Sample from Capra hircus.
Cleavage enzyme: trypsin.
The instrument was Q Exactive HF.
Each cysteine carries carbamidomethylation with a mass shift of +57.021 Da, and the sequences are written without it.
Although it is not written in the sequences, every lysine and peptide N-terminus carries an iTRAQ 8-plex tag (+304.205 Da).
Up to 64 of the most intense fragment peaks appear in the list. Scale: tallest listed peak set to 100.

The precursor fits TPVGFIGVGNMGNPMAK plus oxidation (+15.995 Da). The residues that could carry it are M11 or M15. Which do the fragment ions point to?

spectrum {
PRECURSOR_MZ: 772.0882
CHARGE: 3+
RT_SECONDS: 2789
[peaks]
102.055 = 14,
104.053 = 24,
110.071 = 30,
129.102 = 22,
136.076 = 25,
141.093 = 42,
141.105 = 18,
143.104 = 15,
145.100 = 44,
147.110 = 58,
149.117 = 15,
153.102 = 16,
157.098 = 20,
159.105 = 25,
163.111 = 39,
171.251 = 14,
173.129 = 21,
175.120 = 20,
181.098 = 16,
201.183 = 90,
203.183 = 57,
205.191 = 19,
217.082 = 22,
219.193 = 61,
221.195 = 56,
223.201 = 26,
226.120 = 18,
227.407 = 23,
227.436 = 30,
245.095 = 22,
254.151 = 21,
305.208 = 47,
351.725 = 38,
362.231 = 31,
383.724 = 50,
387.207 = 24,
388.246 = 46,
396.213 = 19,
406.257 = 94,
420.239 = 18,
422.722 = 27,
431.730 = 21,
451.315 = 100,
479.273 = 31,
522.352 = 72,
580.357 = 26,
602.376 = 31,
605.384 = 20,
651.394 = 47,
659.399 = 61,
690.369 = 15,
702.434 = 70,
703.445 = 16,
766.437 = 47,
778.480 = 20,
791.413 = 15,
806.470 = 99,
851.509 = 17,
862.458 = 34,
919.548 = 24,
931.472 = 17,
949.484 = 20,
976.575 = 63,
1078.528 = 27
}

The site that agrees with y4 2+ at 383.724 and y4 at 766.437 is M15 and not M11. So it is M15: TPVGFIGVGNMGNPM[Oxidation]AK.

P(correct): 99%
Explained peaks:
immonium M: 104.053
PVG internal: 254.151
whole tag: 305.208
y4-CH4SO 2+: 351.725
y4 2+: 383.724
b1: 406.257
y1: 451.315
y2: 522.352
b3: 602.376
b4: 659.399
y4: 766.437
b5: 806.470
b6: 919.548
b7: 976.575